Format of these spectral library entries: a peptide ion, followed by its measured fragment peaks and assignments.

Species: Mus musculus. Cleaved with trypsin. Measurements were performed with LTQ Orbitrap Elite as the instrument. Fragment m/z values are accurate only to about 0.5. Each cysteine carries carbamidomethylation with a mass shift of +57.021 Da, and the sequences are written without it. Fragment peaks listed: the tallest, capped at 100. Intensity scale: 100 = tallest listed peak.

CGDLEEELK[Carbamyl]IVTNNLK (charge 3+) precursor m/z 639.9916
-----
374.52 <9>
401.36 <6> = y7²⁺
442.43 <10>
474.00 <8>
477.32 <35>
486.74 <10>
488.38 <29> = y4
489.37 <9> = y4+i
493.13 <6>
514.33 <6>
521.09 <7>
521.90 <8>
543.74 <17> = y9²⁺
549.63 <20>
550.98 <31>
559.59 <100> = b9²⁺
568.79 <6>
572.56 <9>
575.20 <9>
577.09 <9>
577.98 <24>
578.85 <6>
589.45 <72> = y5
590.51 <16> = y5+i
593.42 <10>
595.38 <6>
596.59 <8>
597.59 <6>
599.22 <6>
601.80 <6>
605.18 <17>
606.31 <50>
607.81 <24>
610.22 <6>
611.51 <23>
612.32 <26>
613.11 <17>
613.82 <7>
614.65 <15>
616.09 <57> = b10²⁺
618.01 <9>
618.87 <8>
619.54 <19>
620.29 <16>
621.24 <16>
622.32 <24>
623.84 <10>
625.92 <73>
627.39 <17>
628.71 <83>
630.94 <28>
657.27 <9>
665.57 <18> = b11²⁺
685.67 <6>
686.65 <6>
688.53 <83> = y6
689.48 <25> = y6+i
690.47 <6>
696.36 <7>
699.02 <8>
704.31 <6> = b6
707.22 <18>
716.01 <18> = b12²⁺
716.65 <9>
725.48 <8>
737.47 <10>
738.37 <12>
740.49 <11>
751.63 <6>
768.11 <8>
768.94 <7>
772.08 <10>
786.24 <7>
801.61 <64> = y7
802.58 <22> = y7+i
804.80 <7>
829.88 <11>
830.89 <21>
833.42 <23> = b7
834.38 <7> = b7+i
836.31 <6>
837.42 <6>
844.81 <6>
854.44 <18>
865.69 <11>
877.82 <7>
887.02 <35>
924.10 <8>
945.57 <7>
946.49 <18> = b8
947.74 <11>
953.62 <26>
963.54 <18>
964.56 <7>
967.59 <14>
972.85 <7>
1100.64 <9>
1117.68 <33> = b9
1118.81 <12> = b9+i
1230.86 <8>
-----
Assignment confidence: probable, 90%